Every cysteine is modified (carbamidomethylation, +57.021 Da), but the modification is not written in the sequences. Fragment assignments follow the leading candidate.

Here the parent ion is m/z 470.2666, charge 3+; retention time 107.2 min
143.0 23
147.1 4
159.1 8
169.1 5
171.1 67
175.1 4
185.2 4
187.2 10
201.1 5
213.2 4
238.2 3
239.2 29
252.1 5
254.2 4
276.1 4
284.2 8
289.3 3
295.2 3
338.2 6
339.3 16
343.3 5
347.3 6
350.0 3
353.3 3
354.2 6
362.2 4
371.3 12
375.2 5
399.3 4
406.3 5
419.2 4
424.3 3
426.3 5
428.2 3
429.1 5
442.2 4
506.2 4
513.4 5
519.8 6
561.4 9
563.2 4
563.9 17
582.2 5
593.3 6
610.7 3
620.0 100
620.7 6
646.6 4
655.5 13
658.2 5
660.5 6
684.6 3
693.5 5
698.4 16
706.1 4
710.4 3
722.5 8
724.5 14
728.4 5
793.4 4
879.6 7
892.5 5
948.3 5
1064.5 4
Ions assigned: 147.1 y1; 276.1 y2; 561.4 y5; 698.4 y6; 406.3 y7^2; 519.8 y10^2; 620.0 y12^2; 655.5 y13^2; 171.1 b2; 284.2 b3; 371.3 b4; 353.3 b4-H2O; 143.0 a2; 343.3 a4
Peptide call: VALSVGAIHVDAEK
P(correct): 99%
Not ruled out: none in contention
Mods: none | Formula: C62H105N17O20 | Theoretical neutral mass: 1407.7722 Da | Mass error: +4.1 ppm | Intensity explained: 48% | Backbone bonds with an ion: 9 of 13 | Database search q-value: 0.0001 | Neutral mass: 1407.778 Da

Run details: Taxon: Leishmania donovani. Experimental condition: strain: HU3; material: promastigote cells; time: mid-logarithmic growth phase; medium: RPMI with 10% fetal bovine serum and hemin. For digestion, trypsin was used. Instrument: LTQ Orbitrap Velos. Fragment m/z values are accurate only to about 0.5.